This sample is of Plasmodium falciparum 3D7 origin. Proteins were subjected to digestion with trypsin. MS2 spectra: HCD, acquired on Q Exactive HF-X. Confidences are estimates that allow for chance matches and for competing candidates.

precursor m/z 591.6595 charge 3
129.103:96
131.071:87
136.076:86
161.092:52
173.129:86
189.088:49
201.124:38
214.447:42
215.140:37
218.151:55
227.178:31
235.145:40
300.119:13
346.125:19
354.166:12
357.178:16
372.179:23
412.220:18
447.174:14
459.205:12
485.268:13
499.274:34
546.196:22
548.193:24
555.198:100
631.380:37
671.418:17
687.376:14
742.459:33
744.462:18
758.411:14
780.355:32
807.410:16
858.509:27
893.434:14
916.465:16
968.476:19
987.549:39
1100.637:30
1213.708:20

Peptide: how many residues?
Residues: 16.

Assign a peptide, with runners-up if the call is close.
  TSEEILLENIGKIDAK, firm

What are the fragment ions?
218.15,y2
631.38,y6
744.46,y7
858.51,y8
987.55,y9
1100.64,y10
1213.71,y11
189.09,b2
447.17,b4
129.10,y1-H2O
201.12,y2-NH3
485.27,y9-H2O++
300.12,b3-H2O
161.09,a2
346.13,int(SEE)
354.17,int(EEI-H2O)
357.18,int(LEN)
372.18,int(EEI)

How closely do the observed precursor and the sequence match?
Theory gives m/z 591.6595; the error is then 0.0 ppm.

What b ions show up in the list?
b2 and b4.

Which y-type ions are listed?
y2, y6, y7, y8, y9, y10 and y11.

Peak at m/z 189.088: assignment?
The signal at m/z 189.088 corresponds to b2, namely the first 2 residues (TS), charge 1+.